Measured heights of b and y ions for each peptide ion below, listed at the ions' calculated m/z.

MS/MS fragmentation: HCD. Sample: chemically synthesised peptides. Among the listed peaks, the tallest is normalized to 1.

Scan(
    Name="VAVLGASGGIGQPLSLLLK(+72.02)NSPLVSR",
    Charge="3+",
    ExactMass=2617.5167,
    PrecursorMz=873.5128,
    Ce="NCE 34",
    peak_mz=np.array([171.113,175.119,262.151,270.181,286.182,361.219,383.265,440.287,474.303,486.777,511.324,543.319,571.356,598.356,599.861,655.377,658.388,712.399,772.431,804.988,825.483,882.504,972.547,982.581,1010.563,1024.591,1085.631,1107.616,1198.715,1220.700,1224.713,1307.732,1311.799,1398.832,1420.816,1511.916,1533.900,1608.968,1646.984,1737.027,1794.048]),
    intensity=np.array([0.30,0.15,0.46,0.41,0.01,0.13,0.09,0.04,0.03,0.04,0.12,0.02,0.48,0.06,0.01,0.06,0.43,0.18,1.00,0.02,0.19,0.07,0.86,0.02,0.48,0.01,0.77,0.01,0.36,0.02,0.01,0.03,0.12,0.24,0.02,0.04,0.01,0.24,0.01,0.01,0.02]),
    ion=["b2","y1","y2","b3","y5++","y3","b4","b5","y4","y8++","b6","y9++","y5","b7","y10++","b8","y6","b9","y7","y14++","b10","b11","y8","y18++","b12","b21++","y9","b13","y10","b14","y24++","b15","y11","y12","b16","y13","b17","y14","b18","y15","y16"]
)

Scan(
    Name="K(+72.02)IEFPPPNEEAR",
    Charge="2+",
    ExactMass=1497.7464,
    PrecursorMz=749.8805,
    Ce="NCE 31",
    peak_mz=np.array([175.119,246.156,314.207,358.172,375.199,406.698,443.250,455.225,528.759,590.318,618.284,687.371,715.337,812.390,881.477,909.442,1056.511,1124.562,1185.553,1298.638]),
    intensity=np.array([0.31,0.16,0.64,0.06,0.06,0.03,0.63,0.17,0.02,0.08,0.03,0.01,0.15,0.29,0.06,1.00,0.24,0.01,0.51,0.01]),
    ion=["y1","y2","b2","y6++","y3","y7++","b3","y8++","y9++","b4","y5","b5","y6","y7","b7","y8","y9","b9","y10","y11"]
)

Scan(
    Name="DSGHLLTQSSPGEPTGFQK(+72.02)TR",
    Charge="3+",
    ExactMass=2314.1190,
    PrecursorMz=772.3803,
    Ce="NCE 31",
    peak_mz=np.array([175.119,203.066,276.167,302.674,312.161,397.147,426.714,455.243,470.230,476.283,503.769,510.231,562.273,590.783,604.341,623.315,645.328,724.362,751.410,808.431,852.421,909.479,939.453,1006.532,1026.485,1028.526,1100.553,1135.574,1180.559,1192.596,1289.648,1309.602,1376.680,1463.713]),
    intensity=np.array([0.36,0.02,0.06,0.08,0.18,0.12,0.04,0.03,0.06,0.12,1.00,0.37,0.01,0.04,0.16,0.31,0.33,0.08,0.36,0.45,0.15,0.24,0.03,0.99,0.11,0.03,0.01,0.01,0.09,0.02,0.20,0.04,0.01,0.01]),
    ion=["y1","b2","y2","y4++","b6++","b4","b8++","y7++","b9++","y3","y8++","b5","b11++","b12++","y4","b6","y11++","b7","y5","y6","b8","y7","b9","y8","b10","y18++","y20++","y9","b12","y10","y11","b13","y12","y13"]
)

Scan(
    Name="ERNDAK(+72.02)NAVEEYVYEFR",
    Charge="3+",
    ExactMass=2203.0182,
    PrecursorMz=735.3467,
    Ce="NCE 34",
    peak_mz=np.array([175.119,226.119,286.151,322.187,357.184,393.691,400.194,450.712,451.230,486.231,515.221,535.765,586.258,600.286,614.293,664.807,713.362,786.374,876.425,900.417,971.454,1005.468,1070.522,1134.510,1199.565,1233.579,1304.616,1328.608,1418.659,1491.671]),
    intensity=np.array([0.18,0.02,0.02,0.33,0.01,0.08,0.01,0.16,0.13,0.51,0.15,0.03,0.21,0.03,0.61,0.02,0.42,0.27,0.50,0.28,0.53,0.42,0.21,1.00,0.10,0.27,0.06,0.14,0.05,0.03]),
    ion=["y1","y3++","b2","y2","y5++","b6++","b3","b7++","y3","b8++","b4","b9++","b5","b10++","y4","b11++","y5","b6","y6","b7","b8","y7","b9","y8","b10","y9","y10","b11","y11","b12"]
)

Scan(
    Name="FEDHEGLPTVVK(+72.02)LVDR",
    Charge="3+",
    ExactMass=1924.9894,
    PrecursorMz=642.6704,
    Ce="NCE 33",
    peak_mz=np.array([175.119,251.653,277.118,290.146,351.711,358.138,389.214,392.145,401.245,450.779,463.206,502.298,513.730,529.204,549.830,563.264,612.798,658.247,702.414,715.268,801.483,828.352,900.551,925.405,1001.599,1026.453,1098.652,1125.521,1224.589,1424.706]),
    intensity=np.array([0.42,0.01,0.03,0.17,0.11,0.01,0.40,0.01,0.10,0.01,0.05,0.83,0.04,0.06,0.05,0.02,0.02,0.14,1.00,0.22,1.00,1.00,0.29,0.02,0.14,0.17,0.05,0.18,0.14,0.02]),
    ion=["y1","y4++","b2","y2","y5++","b6++","y3","b3","y6++","y7++","b8++","y4","b9++","b4","y9++","b10++","b11++","b5","y5","b6","y6","b7","y7","b8","y8","b9","y9","b10","b11","b12"]
)

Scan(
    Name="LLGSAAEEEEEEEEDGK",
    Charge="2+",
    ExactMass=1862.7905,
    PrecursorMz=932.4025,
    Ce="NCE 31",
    peak_mz=np.array([147.113,204.134,227.175,284.197,319.161,371.229,442.266,448.204,513.303,577.246,642.346,676.255,706.289,819.318,835.332,900.431,964.374,1093.417,1222.459,1351.502,1422.539,1493.576,1580.608,1637.630]),
    intensity=np.array([0.16,0.53,1.00,0.36,0.43,0.10,0.10,0.14,0.08,0.29,0.04,0.06,0.25,0.10,0.34,0.03,0.18,0.28,0.60,0.28,0.60,0.23,0.01,0.22]),
    ion=["y1","y2","b2","b3","y3","b4","b5","y4","b6","y5","b7","y11++","y6","y15++","y7","b9","y8","y9","y10","y11","y12","y13","y14","y15"]
)

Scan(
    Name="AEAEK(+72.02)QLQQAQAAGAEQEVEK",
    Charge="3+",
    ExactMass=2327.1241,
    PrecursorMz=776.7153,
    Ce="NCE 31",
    peak_mz=np.array([147.113,201.087,272.124,276.155,316.666,365.174,375.224,381.187,416.706,421.716,445.217,480.735,485.746,504.266,516.254,549.775,580.283,585.293,601.283,615.802,632.325,649.323,679.831,684.841,720.360,729.341,761.368,784.389,832.405,842.425,889.426,960.463,970.484,1026.995,1031.500,1064.529,1098.543,1159.559,1169.580,1230.596,1297.638,1368.675,1486.713]),
    intensity=np.array([0.17,0.71,0.34,0.20,0.01,0.04,0.17,0.03,0.04,0.15,0.02,0.03,0.20,0.17,0.01,0.32,0.03,0.31,0.32,0.02,0.15,0.04,0.01,0.13,0.02,0.45,0.31,0.01,0.30,0.32,1.00,0.78,0.27,0.02,0.76,0.02,0.17,0.18,0.14,0.15,0.01,0.02,0.01]),
    ion=["y1","b2","b3","y2","y5++","b6++","y3","y6++","y7++","b7++","y8++","y9++","b8++","y4","y10++","b9++","y11++","b10++","b5","y12++","y5","b11++","y13++","b12++","b13++","b6","y6","b15++","y7","b7","y8","y9","b8","b19++","y10","y19++","b9","y11","b10","y12","b11","b12","y14"]
)

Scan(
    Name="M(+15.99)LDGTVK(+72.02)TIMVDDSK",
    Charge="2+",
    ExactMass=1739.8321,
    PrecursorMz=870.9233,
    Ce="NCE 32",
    peak_mz=np.array([147.113,234.145,261.127,349.172,376.154,404.199,433.175,464.199,467.731,524.273,534.223,554.781,563.267,633.291,654.839,694.308,797.406,807.392,833.407,908.439,934.455,1047.539,1108.555,1207.624,1308.672,1365.693,1480.720,1507.702,1593.804]),
    intensity=np.array([0.38,0.82,0.99,0.31,0.48,0.01,0.16,0.81,0.03,0.03,0.24,0.02,0.57,0.08,0.01,1.00,0.01,0.42,0.10,0.98,0.01,0.01,0.97,0.37,0.10,0.27,0.34,0.01,0.01]),
    ion=["y1","y2","b2","y3","b3","y7++","b4","y4","b8++","b9++","b5","y9++","y5","b6","y11++","y6","y14++","y7","b7","y8","b8","b9","y9","y10","y11","y12","y13","b13","y14"]
)

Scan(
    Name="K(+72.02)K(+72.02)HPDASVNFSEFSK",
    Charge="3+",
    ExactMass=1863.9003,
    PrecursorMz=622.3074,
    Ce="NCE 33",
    peak_mz=np.array([147.113,201.123,234.145,372.682,375.693,381.213,401.239,411.211,454.727,479.237,504.261,510.256,538.298,561.283,597.288,634.817,635.351,732.841,744.356,750.378,821.415,858.399,908.447,957.468,1007.516,1044.500,1115.537,1121.559,1230.564,1327.616]),
    intensity=np.array([0.59,0.15,0.36,0.04,0.79,0.42,0.17,0.38,0.38,0.08,0.07,0.25,0.80,0.13,0.69,0.08,0.22,0.05,0.57,0.20,0.26,1.00,0.64,0.17,0.17,0.11,0.07,0.18,0.06,0.05]),
    ion=["y1","b2++","y2","y6++","b5++","y3","b2","b6++","b7++","y8++","b8++","y4","b3","b9++","y5","b10++","b4","y13++","y6","b5","b6","y7","b7","y8","b8","y9","y10","b9","y11","y12"]
)